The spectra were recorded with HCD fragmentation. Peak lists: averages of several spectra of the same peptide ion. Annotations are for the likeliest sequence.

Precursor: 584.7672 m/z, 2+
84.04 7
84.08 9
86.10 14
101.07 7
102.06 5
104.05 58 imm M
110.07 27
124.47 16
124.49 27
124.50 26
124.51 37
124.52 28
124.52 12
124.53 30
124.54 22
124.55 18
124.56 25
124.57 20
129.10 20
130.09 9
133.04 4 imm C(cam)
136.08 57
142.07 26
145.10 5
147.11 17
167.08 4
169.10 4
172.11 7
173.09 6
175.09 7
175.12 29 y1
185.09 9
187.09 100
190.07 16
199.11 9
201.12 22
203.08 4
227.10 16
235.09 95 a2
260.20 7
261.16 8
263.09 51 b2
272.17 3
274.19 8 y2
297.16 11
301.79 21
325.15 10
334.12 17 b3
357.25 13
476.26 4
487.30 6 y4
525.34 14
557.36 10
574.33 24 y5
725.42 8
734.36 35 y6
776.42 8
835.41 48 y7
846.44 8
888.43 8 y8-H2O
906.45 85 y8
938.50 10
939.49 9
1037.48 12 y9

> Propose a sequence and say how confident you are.
- MMATC(cam)SNVVR, probability 0.99

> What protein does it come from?
Putative glycoside/cation symporter YagG (yagG, P75683), residues 237 to 246.

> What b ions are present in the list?
b2 and b3.

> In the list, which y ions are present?
y1, y2, y4, y5, y6, y7, y8 and y9.

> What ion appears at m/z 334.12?
It is b3 at m/z 334.12: the first 3 residues (MMA), charge 1+.